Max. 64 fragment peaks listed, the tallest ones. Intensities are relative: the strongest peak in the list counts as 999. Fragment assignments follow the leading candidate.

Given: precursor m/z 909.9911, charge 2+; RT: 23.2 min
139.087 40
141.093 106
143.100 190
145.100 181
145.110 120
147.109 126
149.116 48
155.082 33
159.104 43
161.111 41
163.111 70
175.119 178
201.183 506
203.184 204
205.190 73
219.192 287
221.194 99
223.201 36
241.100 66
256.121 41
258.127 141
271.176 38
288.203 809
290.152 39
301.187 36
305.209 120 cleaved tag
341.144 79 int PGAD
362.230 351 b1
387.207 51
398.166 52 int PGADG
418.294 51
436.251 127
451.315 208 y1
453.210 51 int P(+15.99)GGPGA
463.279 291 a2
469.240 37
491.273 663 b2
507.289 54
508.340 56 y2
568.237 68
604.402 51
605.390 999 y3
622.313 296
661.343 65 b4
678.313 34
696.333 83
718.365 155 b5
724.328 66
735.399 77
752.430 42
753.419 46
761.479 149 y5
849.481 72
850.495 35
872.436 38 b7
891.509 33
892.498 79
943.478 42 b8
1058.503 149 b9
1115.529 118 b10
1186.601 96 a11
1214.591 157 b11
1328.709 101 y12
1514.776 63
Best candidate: (+304.21)-GEP(+15.99)GGPGADGVPGK(+304.21) (0.75)
Measured neutral mass: 1817.968 Da

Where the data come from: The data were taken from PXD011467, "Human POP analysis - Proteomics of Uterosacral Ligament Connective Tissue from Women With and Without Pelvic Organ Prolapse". The sample analysed here came from Homo sapiens. Sample details: material: uterosacral ligament connective tissue. Proteins were digested with trypsin. Instrument for these spectra: Q Exactive.